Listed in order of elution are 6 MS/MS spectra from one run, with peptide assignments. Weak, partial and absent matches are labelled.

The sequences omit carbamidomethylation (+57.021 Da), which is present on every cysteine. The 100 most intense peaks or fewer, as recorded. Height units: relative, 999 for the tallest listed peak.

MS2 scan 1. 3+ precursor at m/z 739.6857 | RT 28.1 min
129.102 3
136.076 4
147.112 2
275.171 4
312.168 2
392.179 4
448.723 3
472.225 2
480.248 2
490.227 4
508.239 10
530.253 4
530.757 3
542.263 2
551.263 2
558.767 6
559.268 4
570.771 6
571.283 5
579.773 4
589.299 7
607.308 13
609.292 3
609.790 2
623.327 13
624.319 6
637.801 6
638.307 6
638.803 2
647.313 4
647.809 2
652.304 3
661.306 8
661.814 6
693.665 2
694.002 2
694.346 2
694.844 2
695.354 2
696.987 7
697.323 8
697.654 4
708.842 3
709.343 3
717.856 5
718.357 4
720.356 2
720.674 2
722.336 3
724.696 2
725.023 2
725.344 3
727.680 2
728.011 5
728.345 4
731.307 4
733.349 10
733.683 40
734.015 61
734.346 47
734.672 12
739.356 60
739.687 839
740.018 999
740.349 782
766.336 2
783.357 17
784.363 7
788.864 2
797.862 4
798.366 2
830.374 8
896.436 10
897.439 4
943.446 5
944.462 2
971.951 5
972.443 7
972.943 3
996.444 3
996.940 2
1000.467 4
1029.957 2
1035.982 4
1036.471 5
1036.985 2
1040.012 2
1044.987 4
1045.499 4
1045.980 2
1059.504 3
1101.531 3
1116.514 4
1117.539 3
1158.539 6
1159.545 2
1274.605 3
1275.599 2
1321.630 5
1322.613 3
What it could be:
  KPCSEEVLGTGYICPNHQK: confident
Formula: C94H149N27O31S2; Calculated monoisotopic mass: 2216.0354 Da; Bond coverage: 13 of 18; Neutral mass: 2216.035 Da; Order not shown by the fragments: C3-E6, P15-H17
Peak annotations: 129.10 is y1-H2O | 136.08 is immonium Y | 147.11 is y1 | 275.17 is y2 | 312.17 is y5 2+ | 392.18 is y6 2+ | 448.72 is y7 2+ | 472.23 is b8 2+ | 530.25 is y8 2+ | 530.76 is y8 2+ iso1 | 542.26 is b10-H2O 2+ | 551.26 is b10 2+ | 558.77 is y9 2+ | 559.27 is y9 2+ iso1 | 570.77 is b11-H2O 2+ | 579.77 is b11 2+ | 609.29 is y10 2+ | 609.79 is y10 2+ iso1 | 623.33 is y5 | 637.80 is y11 2+ | 638.31 is y11 2+ iso1 | 638.80 is y11 2+ iso2 | 652.30 is b12-H2O 2+ | 661.31 is b12 2+ | 694.35 is y12 2+ | 694.84 is y12 2+ iso1 | 696.99 is y18 3+ | 697.32 is y18 3+ iso1 | 697.65 is y18 3+ iso2 | 708.84 is b13-H2O 2+ | 709.34 is b13-NH3 2+ | 717.86 is b13 2+ | 718.36 is b13 2+ iso1 | 731.31 is b6 | 733.68 is precursor-H2O 3+ | 734.02 is precursor-NH3 3+ | 734.35 is precursor-NH3 3+ iso1 | 739.69 is precursor 3+ | 740.02 is precursor 3+ iso1 | 740.35 is precursor 3+ iso2 | 766.34 is y6-NH3 | 783.36 is y6 | 784.36 is y6 iso1 | 788.86 is b14-H2O 2+ | 797.86 is b14 2+ | 798.37 is b14 2+ iso1 | 830.37 is b7 | 896.44 is y7 | 897.44 is y7 iso1 | 943.45 is b8 | 971.95 is b17 2+ | 996.44 is y17 2+ | 996.94 is y17 2+ iso1 | 1000.47 is b9 | 1035.98 is b18 2+ | 1036.47 is y18-NH3 2+ | 1044.99 is y18 2+ | 1059.50 is y8 | 1101.53 is b10 | 1116.51 is y9 | 1158.54 is b11 | 1159.55 is b11 iso1 | 1274.61 is y11 | 1275.60 is y11 iso1 | 1321.63 is b12

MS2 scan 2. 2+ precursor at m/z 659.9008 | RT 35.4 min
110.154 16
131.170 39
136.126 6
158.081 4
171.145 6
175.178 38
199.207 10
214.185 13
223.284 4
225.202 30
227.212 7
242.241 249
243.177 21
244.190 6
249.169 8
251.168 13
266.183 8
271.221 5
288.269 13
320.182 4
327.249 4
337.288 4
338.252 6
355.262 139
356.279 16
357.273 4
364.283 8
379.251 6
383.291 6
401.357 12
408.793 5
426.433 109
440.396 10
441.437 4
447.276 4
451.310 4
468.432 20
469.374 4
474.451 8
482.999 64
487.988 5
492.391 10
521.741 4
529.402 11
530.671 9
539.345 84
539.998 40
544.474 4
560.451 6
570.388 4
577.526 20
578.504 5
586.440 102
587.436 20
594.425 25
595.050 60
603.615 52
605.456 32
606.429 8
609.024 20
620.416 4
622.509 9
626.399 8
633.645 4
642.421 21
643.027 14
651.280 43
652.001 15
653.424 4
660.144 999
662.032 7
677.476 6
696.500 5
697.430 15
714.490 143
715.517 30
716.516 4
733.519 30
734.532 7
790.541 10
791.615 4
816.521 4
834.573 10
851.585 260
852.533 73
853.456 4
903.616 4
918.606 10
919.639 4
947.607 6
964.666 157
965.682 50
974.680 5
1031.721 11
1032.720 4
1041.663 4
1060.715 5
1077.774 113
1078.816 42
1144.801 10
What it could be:
  LQILHQGQLLR: tentative
Neutral mass: 1317.787 Da
Peak annotations: none made

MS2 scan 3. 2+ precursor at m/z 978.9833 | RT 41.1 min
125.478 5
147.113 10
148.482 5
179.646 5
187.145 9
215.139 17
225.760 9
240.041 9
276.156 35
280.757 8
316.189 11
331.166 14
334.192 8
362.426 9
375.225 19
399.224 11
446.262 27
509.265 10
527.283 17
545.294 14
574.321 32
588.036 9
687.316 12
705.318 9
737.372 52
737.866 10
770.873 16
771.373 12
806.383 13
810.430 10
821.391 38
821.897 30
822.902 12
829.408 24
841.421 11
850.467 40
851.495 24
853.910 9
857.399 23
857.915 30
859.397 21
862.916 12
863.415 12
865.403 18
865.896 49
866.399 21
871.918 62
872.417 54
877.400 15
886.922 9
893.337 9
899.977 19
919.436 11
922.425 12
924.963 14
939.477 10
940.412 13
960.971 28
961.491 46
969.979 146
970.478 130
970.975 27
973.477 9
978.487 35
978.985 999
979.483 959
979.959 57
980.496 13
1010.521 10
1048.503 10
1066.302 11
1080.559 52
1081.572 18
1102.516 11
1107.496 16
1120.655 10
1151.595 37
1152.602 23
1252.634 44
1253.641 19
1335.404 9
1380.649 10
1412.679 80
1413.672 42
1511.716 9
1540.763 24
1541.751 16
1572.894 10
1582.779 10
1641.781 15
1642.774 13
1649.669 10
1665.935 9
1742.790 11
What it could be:
  TLTTQCTATELYQAVEK: confident
Formula: C83H137N21O31S; Calculated monoisotopic mass: 1955.9510 Da; Bond coverage: 14 of 16; Neutral mass: 1955.952 Da; Order not shown by the fragments: T1-L2, T9-E10
Peak annotations: 147.11 is y1 | 187.15 is a2 | 215.14 is b2 | 276.16 is y2 | 316.19 is b3 | 375.23 is y3 | 399.22 is b4-H2O | 446.26 is y4 | 527.28 is b5-H2O | 545.29 is b5 | 574.32 is y5 | 687.32 is b6-H2O | 705.32 is b6 | 737.37 is y6 | 770.87 is y13 2+ | 771.37 is y13 2+ iso1 | 806.38 is b7 | 821.39 is y14 2+ | 821.90 is y14 2+ iso1 | 850.47 is y7 | 859.40 is b8-H2O | 862.92 is y15-H2O 2+ | 863.42 is y15-H2O 2+ iso1 | 871.92 is y15 2+ | 872.42 is y15 2+ iso1 | 877.40 is b8 | 961.49 is y8-H2O | 969.98 is precursor-H2O 2+ | 970.48 is precursor-H2O 2+ iso1 | 970.98 is precursor-H2O 2+ iso2 | 978.99 is precursor 2+ | 979.48 is precursor 2+ iso1 | 1080.56 is y9 | 1081.57 is y9 iso1 | 1107.50 is b10 | 1151.60 is y10 | 1152.60 is y10 iso1 | 1252.63 is y11 | 1253.64 is y11 iso1 | 1412.68 is y12 | 1413.67 is y12 iso1 | 1511.72 is b13 | 1641.78 is y14 | 1642.77 is y14 iso1

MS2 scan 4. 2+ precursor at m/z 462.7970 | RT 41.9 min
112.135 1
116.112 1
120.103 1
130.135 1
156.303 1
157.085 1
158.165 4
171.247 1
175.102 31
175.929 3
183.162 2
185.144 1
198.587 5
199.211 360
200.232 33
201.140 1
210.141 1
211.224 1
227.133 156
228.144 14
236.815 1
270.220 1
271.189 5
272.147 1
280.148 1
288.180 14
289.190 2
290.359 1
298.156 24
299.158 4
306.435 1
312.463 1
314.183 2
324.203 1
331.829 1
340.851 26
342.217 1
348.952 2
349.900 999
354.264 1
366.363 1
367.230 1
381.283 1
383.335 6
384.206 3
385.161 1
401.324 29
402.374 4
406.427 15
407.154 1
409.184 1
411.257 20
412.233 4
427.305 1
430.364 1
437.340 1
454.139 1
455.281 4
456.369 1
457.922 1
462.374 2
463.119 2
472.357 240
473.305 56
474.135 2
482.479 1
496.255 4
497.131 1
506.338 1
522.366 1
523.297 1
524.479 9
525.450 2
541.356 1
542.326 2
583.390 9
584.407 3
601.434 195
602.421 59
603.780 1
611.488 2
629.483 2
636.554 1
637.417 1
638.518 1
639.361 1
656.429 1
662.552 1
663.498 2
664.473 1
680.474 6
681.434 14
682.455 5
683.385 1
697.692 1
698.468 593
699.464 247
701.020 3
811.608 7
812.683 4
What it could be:
  LLPEALIR: tentative
Neutral mass: 923.579 Da
Peak annotations: none made

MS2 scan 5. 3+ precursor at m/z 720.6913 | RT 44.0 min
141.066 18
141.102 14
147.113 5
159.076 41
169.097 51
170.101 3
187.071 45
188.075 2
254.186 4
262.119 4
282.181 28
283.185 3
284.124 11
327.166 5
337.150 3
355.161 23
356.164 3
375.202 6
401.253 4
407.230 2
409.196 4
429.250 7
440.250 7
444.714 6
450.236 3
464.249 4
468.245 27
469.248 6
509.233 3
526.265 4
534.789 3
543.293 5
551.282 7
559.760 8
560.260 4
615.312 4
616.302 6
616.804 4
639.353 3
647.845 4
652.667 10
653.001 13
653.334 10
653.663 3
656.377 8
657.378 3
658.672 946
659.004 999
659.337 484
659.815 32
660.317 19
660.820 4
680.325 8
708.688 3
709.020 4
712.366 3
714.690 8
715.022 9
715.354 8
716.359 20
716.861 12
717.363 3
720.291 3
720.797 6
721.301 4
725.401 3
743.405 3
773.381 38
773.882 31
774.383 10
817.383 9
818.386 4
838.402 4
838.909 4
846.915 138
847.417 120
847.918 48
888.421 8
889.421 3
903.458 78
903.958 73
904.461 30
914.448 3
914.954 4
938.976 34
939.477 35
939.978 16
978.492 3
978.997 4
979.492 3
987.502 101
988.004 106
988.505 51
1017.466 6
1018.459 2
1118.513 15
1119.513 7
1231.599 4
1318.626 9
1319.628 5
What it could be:
  GEPAIFNLSITEAHESGPYK: fairly confident
Formula: C97H146N24O32; Calculated monoisotopic mass: 2159.0535 Da; Bond coverage: 17 of 19; Neutral mass: 2159.052 Da; Order not shown by the fragments: G1-E2, P18-Y19
Peak annotations: 147.11 is y1 | 159.08 is a2 | 187.07 is b2 | 188.08 is b2 iso1 | 282.18 is internal PAI | 283.19 is internal PAI iso1 | 284.12 is b3 | 327.17 is a4 | 337.15 is b4-H2O | 355.16 is b4 | 356.16 is b4 iso1 | 375.20 is internal IFN | 407.23 is y3 | 409.20 is y7 2+ | 429.25 is internal PAIF | 440.25 is a5 | 444.71 is y8 2+ | 450.24 is b5-H2O | 464.25 is y4 | 468.25 is b5 | 469.25 is b5 iso1 | 509.23 is y9 2+ | 543.29 is internal PAIFN | 551.28 is y5 | 559.76 is y10 2+ | 560.26 is y10 2+ iso1 | 615.31 is b6 | 616.30 is y11 2+ | 616.80 is y11 2+ iso1 | 656.38 is internal PAIFNL | 657.38 is internal PAIFNL iso1 | 658.67 is y18 3+ | 659.00 is y18 3+ iso1 | 659.34 is y18 3+ iso2 | 659.82 is y12 2+ | 660.32 is y12 2+ iso1 | 660.82 is y12 2+ iso2 | 680.33 is y6 | 714.69 is precursor-H2O 3+ | 715.02 is precursor-H2O 3+ iso1 | 715.35 is precursor-H2O 3+ iso2 | 716.36 is y13 2+ | 716.86 is y13 2+ iso1 | 717.36 is y13 2+ iso2 | 773.38 is y14 2+ | 773.88 is y14 2+ iso1 | 774.38 is y14 2+ iso2 | 817.38 is y7 | 818.39 is y7 iso1 | 838.40 is y15-NH3 2+ | 838.91 is y15-NH3 2+ iso1 | 846.92 is y15 2+ | 847.42 is y15 2+ iso1 | 847.92 is y15 2+ iso2 | 888.42 is y8 | 889.42 is y8 iso1 | 903.46 is y16 2+ | 903.96 is y16 2+ iso1 | 904.46 is y16 2+ iso2 | 938.98 is y17 2+ | 939.48 is y17 2+ iso1 | 939.98 is y17 2+ iso2 | 978.49 is y18-H2O 2+ | 979.00 is y18-NH3 2+ | 979.49 is y18-NH3 2+ iso1 | 987.50 is y18 2+ | 988.00 is y18 2+ iso1 | 988.51 is y18 2+ iso2 | 1017.47 is y9 | 1118.51 is y10 | 1119.51 is y10 iso1 | 1231.60 is y11 | 1318.63 is y12 | 1319.63 is y12 iso1

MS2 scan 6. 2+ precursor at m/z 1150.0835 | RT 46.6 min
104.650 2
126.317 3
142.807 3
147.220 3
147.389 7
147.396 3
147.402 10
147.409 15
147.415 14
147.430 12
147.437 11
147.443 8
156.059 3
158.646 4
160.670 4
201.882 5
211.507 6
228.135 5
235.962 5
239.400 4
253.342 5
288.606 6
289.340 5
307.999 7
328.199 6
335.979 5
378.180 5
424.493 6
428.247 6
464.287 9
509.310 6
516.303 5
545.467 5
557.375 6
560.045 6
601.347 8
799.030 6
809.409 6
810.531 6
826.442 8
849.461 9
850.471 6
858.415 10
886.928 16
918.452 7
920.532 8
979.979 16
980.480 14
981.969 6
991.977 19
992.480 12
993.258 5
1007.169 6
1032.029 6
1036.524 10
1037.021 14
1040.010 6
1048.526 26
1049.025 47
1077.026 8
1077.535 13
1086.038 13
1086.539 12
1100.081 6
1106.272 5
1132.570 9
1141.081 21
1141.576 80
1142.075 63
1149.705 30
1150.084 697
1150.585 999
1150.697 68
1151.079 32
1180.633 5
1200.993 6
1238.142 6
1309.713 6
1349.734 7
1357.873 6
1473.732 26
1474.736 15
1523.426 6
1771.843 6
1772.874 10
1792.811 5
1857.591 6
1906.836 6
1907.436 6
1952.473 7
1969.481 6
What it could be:
  NLLSVGNQPFHQDTFHFLGK: confident
Formula: C106H155N29O29; Calculated monoisotopic mass: 2298.1546 Da; Bond coverage: 12 of 19; Neutral mass: 2298.152 Da; Order not shown by the fragments: N1-L2, N7-Q8, P9-D13, T14-F15
Peak annotations: 228.14 is b2 | 428.25 is b4 | 464.29 is y4 | 509.31 is b5-H2O | 601.35 is y5 | 809.41 is b8-NH3 | 826.44 is b8 | 849.46 is y7 | 850.47 is y7 iso1 | 858.42 is y14 2+ | 886.93 is y15 2+ | 918.45 is b16 2+ | 979.98 is y17 2+ | 980.48 is y17 2+ iso1 | 991.98 is b17 2+ | 992.48 is b17 2+ iso1 | 1036.52 is y18 2+ | 1037.02 is y18 2+ iso1 | 1040.01 is b18-NH3 2+ | 1048.53 is b18 2+ | 1049.03 is b18 2+ iso1 | 1077.03 is b19 2+ | 1077.54 is b19 2+ iso1 | 1141.08 is precursor-H2O 2+ | 1141.58 is precursor-NH3 2+ | 1142.08 is precursor-NH3 2+ iso1 | 1150.08 is precursor 2+ | 1150.59 is precursor 2+ iso1 | 1151.08 is precursor 2+ iso2 | 1473.73 is y12 | 1474.74 is y12 iso1 | 1772.87 is y15

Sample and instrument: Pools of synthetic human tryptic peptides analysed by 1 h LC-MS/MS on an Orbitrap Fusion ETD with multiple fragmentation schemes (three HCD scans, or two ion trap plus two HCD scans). Fragmentation technique: HCD. The peptides are synthetic standards.